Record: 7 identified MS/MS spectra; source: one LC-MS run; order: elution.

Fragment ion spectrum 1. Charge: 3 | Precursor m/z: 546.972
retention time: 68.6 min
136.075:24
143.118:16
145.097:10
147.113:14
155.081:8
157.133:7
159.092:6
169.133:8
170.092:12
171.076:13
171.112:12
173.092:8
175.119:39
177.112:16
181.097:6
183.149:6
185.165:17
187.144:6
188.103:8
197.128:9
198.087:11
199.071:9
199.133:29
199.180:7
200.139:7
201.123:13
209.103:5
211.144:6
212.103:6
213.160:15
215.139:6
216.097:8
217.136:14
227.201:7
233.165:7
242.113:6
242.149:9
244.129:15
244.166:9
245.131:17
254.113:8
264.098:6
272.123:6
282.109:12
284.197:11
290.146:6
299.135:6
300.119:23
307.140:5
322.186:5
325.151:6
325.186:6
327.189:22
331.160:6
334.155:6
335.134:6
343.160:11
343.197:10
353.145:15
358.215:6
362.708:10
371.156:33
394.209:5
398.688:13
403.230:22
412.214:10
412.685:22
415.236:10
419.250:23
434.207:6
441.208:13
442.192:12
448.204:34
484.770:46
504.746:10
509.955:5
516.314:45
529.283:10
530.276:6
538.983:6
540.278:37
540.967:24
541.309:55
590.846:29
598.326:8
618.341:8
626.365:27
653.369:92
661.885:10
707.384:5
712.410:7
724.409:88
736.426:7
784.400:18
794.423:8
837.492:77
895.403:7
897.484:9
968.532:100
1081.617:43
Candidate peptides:
- QSTAAVIMLAHLLDR 0.99
Elemental formula: C71H123N21O21S
Marked peaks: 143.118 [int AV-CO], 145.097 [int TA-CO], 155.081 [int TA-H2O], 171.112 [int AV], 173.092 [int TA], 175.119 [y1+], 185.165 [int VI-CO], 188.103 [a2+], 198.087 [b2-H2O+], 199.071 [b2-NH3+], 209.103 [int AH], 213.160 [int VI], 216.097 [b2+], 217.136 [int IM-CO], 242.149 [int AAV], 244.129 [int TAA], 245.131 [int IM], 284.197 [int AVI], 290.146 [y2+], 299.135 [b3-H2O+], 300.119 [b3-NH3+], 322.186 [int LAH], 327.189 [y5++], 331.160 [int STAA], 343.197 [int TAAV], 358.215 [int IML], 362.708 [y6++], 371.156 [b4-NH3+], 403.230 [y3+], 415.236 [int AVIM], 419.250 [y7++], 441.208 [b5-H2O+], 442.192 [b5-NH3+], 484.770 [y8++], 516.314 [y4+], 540.278 [b6-H2O+], 540.967 [precursor-H2O+++], 541.309 [y9++], 590.846 [y10++], 626.365 [y11++], 653.369 [y5+], 661.885 [y12++], 707.384 [y6-NH3+], 712.410 [y13++], 724.409 [y6+], 784.400 [b8-H2O+], 837.492 [y7+], 897.484 [b9-H2O+], 968.532 [y8+], 1081.617 [y9+]

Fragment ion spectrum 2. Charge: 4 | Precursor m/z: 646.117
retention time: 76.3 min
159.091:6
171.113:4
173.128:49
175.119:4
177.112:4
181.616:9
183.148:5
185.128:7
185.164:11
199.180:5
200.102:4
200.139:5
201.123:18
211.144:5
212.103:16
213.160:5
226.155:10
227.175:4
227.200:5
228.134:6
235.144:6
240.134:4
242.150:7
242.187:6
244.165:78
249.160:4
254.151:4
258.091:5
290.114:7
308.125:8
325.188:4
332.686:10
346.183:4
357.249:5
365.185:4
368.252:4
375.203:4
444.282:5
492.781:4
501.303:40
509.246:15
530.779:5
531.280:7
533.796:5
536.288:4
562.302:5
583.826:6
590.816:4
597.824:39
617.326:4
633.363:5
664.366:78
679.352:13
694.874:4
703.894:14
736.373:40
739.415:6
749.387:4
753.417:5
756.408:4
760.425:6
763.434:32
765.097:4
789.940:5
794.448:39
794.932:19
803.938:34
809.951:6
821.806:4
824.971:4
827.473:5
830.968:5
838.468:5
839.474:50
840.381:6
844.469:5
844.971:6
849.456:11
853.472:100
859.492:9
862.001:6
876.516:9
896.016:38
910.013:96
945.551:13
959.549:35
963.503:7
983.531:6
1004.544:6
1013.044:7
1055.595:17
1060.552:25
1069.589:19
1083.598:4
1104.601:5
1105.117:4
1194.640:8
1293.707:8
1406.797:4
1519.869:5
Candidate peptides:
- TVGERGFLGLYRGLSVLVYGSIPK 0.99
Elemental formula: C120H193N31O32
Species: Drosophila melanogaster
Marked peaks: 171.113 [int LG], 173.128 [a2+], 183.148 [int IP-CO], 185.164 [int VL-CO], 201.123 [b2+], 211.144 [int IP], 213.160 [int VL], 226.155 [y2-H2O+], 240.134 [b3-H2O+], 242.150 [y5-H2O++], 244.165 [y2+], 290.114 [int YGS-H2O], 308.125 [int YGS], 332.686 [y6++], 357.249 [y3+], 365.185 [b7-H2O++], 375.203 [int GFLG], 444.282 [y4+], 501.303 [y5+], 664.366 [y6+], 694.874 [b13-H2O++], 760.425 [b14++], 763.434 [y7+], 794.448 [y22+++], 794.932 [b15-H2O++], 803.938 [b15++], 827.473 [y23+++], 844.469 [b16-H2O++], 844.971 [b16-H2O++ isotope], 853.472 [b16++], 859.492 [y8-NH3+], 876.516 [y8+], 910.013 [b17++], 959.549 [b18++], 1069.589 [b20++], 1104.601 [b21-NH3++]

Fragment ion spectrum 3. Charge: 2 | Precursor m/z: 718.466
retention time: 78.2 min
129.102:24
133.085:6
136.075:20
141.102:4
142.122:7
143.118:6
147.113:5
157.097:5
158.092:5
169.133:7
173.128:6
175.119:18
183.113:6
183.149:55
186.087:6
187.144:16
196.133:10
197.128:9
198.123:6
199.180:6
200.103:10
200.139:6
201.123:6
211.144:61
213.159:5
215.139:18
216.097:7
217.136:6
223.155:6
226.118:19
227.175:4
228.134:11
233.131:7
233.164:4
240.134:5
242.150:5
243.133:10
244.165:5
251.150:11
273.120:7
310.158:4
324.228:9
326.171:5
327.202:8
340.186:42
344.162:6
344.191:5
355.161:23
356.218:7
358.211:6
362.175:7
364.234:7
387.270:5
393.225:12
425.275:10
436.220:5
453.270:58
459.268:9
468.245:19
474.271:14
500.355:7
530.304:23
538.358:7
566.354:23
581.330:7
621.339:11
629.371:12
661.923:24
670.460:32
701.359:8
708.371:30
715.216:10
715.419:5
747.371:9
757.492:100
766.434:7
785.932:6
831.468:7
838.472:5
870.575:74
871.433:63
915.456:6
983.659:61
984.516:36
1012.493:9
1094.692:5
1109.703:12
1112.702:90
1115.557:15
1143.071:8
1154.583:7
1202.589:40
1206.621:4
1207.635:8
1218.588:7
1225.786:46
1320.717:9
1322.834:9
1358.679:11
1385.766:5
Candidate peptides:
- IPIELISGIIVLR 0.99
Elemental formula: C68H122N16O17
Species: Drosophila melanogaster
Marked peaks: 158.092 [y1-NH3+], 173.128 [int IS-CO], 175.119 [y1+], 183.113 [int IS-H2O], 183.149 [a2+], 199.180 [int LI-CO], 201.123 [int IS], 211.144 [b2+], 213.159 [int IV], 215.139 [int IE-CO], 227.175 [int LI], 243.133 [int IE], 324.228 [b3+], 340.186 [int PIE], 356.218 [int IEL], 387.270 [y3+], 425.275 [a4+], 453.270 [b4+], 500.355 [y4+], 538.358 [a5+], 566.354 [b5+], 661.923 [y12++], 670.460 [y6+], 757.492 [y7+], 870.575 [y8+], 983.659 [y9+], 1094.692 [y10-H2O+], 1112.702 [y10+], 1225.786 [y11+], 1322.834 [y12+]

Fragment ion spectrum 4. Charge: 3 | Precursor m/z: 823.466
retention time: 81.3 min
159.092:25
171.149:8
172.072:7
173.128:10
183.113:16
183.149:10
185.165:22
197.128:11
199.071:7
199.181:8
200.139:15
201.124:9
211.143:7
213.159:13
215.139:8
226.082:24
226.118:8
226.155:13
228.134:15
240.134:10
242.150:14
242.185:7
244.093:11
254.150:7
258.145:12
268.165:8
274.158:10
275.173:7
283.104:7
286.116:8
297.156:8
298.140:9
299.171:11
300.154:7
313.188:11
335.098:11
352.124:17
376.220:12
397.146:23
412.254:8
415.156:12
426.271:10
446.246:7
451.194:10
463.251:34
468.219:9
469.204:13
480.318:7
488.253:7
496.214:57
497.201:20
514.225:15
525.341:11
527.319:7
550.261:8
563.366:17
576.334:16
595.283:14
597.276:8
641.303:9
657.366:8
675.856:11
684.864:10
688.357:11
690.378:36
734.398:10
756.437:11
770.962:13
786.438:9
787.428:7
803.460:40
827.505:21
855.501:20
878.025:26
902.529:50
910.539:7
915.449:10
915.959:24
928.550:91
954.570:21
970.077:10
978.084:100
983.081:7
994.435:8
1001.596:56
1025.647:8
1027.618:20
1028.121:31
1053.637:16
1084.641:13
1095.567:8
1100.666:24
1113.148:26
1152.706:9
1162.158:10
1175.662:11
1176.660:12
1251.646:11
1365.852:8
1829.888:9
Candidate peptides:
- ENGNVVTTLARNVVVVLNISTQK 0.99
Elemental formula: C106H186N32O35
Species: Drosophila melanogaster
Marked peaks: 172.072 [int NG], 173.128 [int VT-CO], 183.113 [int VT-H2O], 185.165 [int VL-CO], 197.128 [int TL-H2O], 200.139 [int LN-CO], 201.124 [int VT], 213.159 [int VL], 215.139 [int TL], 226.082 [b2-H2O+], 228.134 [int LN], 244.093 [b2+], 258.145 [y2-NH3+], 275.173 [y2+], 283.104 [b3-H2O+], 286.116 [int NGN], 313.188 [int NVV], 376.220 [y3+], 397.146 [b4-H2O+], 412.254 [int NVVV], 415.156 [b4+], 426.271 [int VVLN], 463.251 [y4+], 496.214 [b5-H2O+], 497.201 [b5-NH3+], 514.225 [b5+], 576.334 [y5+], 595.283 [b6-H2O+], 675.856 [b13-H2O++], 684.864 [b13++], 690.378 [y6+], 734.398 [b14++], 770.962 [y14++], 786.438 [y7-NH3+], 803.460 [y7+], 827.505 [y15++], 878.025 [y16++], 902.529 [y8+], 928.550 [y17++], 978.084 [y18++], 1001.596 [y9+], 1027.618 [y19++], 1028.121 [y19++ isotope], 1084.641 [y20++], 1100.666 [y10+], 1113.148 [y21++], 1251.646 [b12-H2O+]

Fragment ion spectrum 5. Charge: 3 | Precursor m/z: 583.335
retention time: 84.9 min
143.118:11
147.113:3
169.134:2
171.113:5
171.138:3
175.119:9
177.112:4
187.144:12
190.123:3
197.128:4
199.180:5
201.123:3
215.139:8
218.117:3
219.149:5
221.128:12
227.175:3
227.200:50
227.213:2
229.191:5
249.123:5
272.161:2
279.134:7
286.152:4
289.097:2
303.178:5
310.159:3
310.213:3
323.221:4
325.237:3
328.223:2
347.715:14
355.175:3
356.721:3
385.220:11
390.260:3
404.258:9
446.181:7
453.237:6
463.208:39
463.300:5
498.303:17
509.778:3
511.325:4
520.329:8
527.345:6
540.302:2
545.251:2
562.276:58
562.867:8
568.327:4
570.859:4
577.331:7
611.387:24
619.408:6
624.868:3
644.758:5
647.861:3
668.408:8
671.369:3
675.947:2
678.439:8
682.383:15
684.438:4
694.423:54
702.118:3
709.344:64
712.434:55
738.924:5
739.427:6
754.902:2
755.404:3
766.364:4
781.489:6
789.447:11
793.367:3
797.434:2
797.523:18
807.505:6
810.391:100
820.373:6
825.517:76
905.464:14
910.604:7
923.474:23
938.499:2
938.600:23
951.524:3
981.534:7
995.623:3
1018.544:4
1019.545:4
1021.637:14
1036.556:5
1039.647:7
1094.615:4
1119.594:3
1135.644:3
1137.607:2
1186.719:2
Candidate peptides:
- RLDILTLLTFVC[Carbamidomethyl]QR 0.99
Elemental formula: C78H134N22O21S
Species: Drosophila melanogaster
Marked peaks: 175.119 [y1+], 187.144 [int LT-CO], 197.128 [int LT-H2O], 199.180 [int IL-CO], 215.139 [int LT], 221.128 [int TF-CO], 227.175 [int IL], 249.123 [int TF], 286.152 [y2-NH3+], 289.097 [int C[Carbamidomethyl]Q], 303.178 [y2+], 310.213 [int ILT-H2O], 328.223 [int ILT], 347.715 [b6-H2O++], 355.175 [y5++], 356.721 [b6++], 385.220 [b3+], 404.258 [b7-H2O++], 446.181 [y3-NH3+], 453.237 [y7-H2O++], 463.208 [y3+], 498.303 [b4+], 509.778 [y8-H2O++], 511.325 [b9-H2O++], 520.329 [b9++], 545.251 [y4-NH3+], 562.276 [y4+], 577.331 [precursor-H2O+++], 611.387 [b5+], 684.438 [a6+], 694.423 [b6-H2O+], 709.344 [y5+], 712.434 [b6+], 793.367 [y6-NH3+], 797.523 [a7+], 807.505 [b7-H2O+], 810.391 [y6+], 825.517 [b7+], 905.464 [y7-H2O+], 910.604 [a8+], 923.474 [y7+], 938.600 [b8+], 1018.544 [y8-H2O+], 1019.545 [y8-H2O+ isotope], 1021.637 [b9-H2O+], 1036.556 [y8+], 1039.647 [b9+], 1119.594 [y9-H2O+], 1137.607 [y9+], 1186.719 [b10+]

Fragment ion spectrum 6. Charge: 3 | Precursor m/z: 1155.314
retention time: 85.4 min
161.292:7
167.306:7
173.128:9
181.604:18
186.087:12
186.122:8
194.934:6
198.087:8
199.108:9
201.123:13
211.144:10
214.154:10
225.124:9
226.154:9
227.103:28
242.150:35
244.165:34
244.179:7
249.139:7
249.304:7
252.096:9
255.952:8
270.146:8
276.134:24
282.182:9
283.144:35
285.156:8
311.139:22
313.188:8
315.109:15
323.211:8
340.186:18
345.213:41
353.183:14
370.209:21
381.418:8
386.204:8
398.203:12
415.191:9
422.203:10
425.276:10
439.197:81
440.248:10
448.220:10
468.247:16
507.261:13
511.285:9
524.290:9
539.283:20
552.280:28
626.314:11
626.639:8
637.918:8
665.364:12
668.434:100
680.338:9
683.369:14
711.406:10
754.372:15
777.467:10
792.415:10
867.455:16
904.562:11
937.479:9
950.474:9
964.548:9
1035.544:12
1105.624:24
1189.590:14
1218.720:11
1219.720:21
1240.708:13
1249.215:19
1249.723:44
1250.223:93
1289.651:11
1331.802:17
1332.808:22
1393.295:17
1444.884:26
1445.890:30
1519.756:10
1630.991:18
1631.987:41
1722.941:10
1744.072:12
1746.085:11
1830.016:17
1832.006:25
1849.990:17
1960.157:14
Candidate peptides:
- YFQLQSSIPELQASQLSVLLLNSHVPLITPK 0.99
Elemental formula: C160H259N39O46
Species: Drosophila melanogaster
Marked peaks: 226.154 [y2-H2O+], 244.165 [y2+], 283.144 [a2+], 311.139 [b2+], 313.188 [int LQA], 340.186 [int IPE], 345.213 [y3+], 370.209 [int QLQ], 415.191 [int QASQ], 425.276 [int PLIT], 439.197 [b3+], 468.247 [int PELQ], 524.290 [a4+], 539.283 [int PELQA], 552.280 [b4+], 626.314 [int PELQAS], 668.434 [y6+], 680.338 [b5+], 904.562 [y8+], 1218.720 [y11+], 1240.708 [y23-NH3++], 1249.215 [y23++], 1249.723 [y23++ isotope], 1250.223 [y23++ 2nd isotope], 1331.802 [y12+], 1332.808 [y12+ isotope], 1444.884 [y13+], 1445.890 [y13+ isotope], 1630.991 [y15+], 1744.072 [y16+]

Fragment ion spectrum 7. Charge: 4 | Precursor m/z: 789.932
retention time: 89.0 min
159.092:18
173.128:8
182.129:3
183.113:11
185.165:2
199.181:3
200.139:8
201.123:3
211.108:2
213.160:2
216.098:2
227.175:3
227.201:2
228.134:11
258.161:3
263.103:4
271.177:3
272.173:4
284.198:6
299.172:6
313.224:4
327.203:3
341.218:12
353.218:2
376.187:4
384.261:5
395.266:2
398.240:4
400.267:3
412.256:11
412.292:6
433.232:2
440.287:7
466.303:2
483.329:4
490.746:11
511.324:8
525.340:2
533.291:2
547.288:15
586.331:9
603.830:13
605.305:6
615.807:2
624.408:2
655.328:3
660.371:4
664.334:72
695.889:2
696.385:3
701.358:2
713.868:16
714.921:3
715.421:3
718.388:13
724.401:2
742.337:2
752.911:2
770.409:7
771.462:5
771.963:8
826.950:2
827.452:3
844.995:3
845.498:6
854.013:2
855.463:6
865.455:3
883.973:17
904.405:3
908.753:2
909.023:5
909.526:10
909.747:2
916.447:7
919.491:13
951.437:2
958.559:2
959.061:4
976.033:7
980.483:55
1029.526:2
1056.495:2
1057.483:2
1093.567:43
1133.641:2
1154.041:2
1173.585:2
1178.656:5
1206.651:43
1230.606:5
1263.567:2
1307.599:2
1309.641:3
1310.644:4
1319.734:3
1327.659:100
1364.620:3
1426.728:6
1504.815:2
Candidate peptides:
- RYGEVLFDILIAGGLLVPGGSISQDGEKPR 0.99
Elemental formula: C142H230N38O43
Species: Drosophila melanogaster
Marked peaks: 173.128 [int SI-CO], 183.113 [int SI-H2O], 185.165 [int VL-CO], 199.181 [int IL-CO], 201.123 [int SI], 213.160 [int VL], 216.098 [int SQ], 227.175 [int IL], 228.134 [int GGL], 263.103 [int FD], 272.173 [y2+], 284.198 [int GLL], 299.172 [int IAGG], 341.218 [int GGLL], 376.187 [int LFD], 400.267 [y3+], 433.232 [b7++], 490.746 [b8++], 547.288 [b9++], 586.331 [y5+], 603.830 [b10++], 605.305 [b5+], 615.807 [y12++], 655.328 [y13-H2O++], 660.371 [b11++], 664.334 [y13++], 695.889 [b12++], 696.385 [b12++ isotope], 701.358 [y6+], 713.868 [y14++], 718.388 [b6+], 724.401 [b13++], 752.911 [b14++], 770.409 [y15++], 826.950 [y16++], 827.452 [y16++ isotope], 855.463 [y17++], 865.455 [b7+], 883.973 [y18++], 916.447 [y8+], 919.491 [y19++], 976.033 [y20++], 980.483 [b8+], 1029.526 [y9+], 1093.567 [b9+], 1173.585 [y11+], 1178.656 [a10+], 1206.651 [b10+], 1230.606 [y12+], 1309.641 [y13-H2O+], 1310.644 [y13-NH3+], 1319.734 [b11+], 1327.659 [y13+], 1426.728 [y14+], 1504.815 [b14+]

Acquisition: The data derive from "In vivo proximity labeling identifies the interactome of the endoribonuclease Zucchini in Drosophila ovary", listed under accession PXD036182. organism=Drosophila melanogaster. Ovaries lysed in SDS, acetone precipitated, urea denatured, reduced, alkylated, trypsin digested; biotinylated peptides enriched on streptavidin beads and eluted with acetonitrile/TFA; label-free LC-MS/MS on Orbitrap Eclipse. Experimental condition: material: ovary; genotype: transgenic Zucchini-TurboID; treatment: bait: Zucchini-TurboID; extract: streptavidin-enriched biotinylated peptides. Digest: trypsin. Data were collected with HCD fragmentation on Orbitrap Eclipse.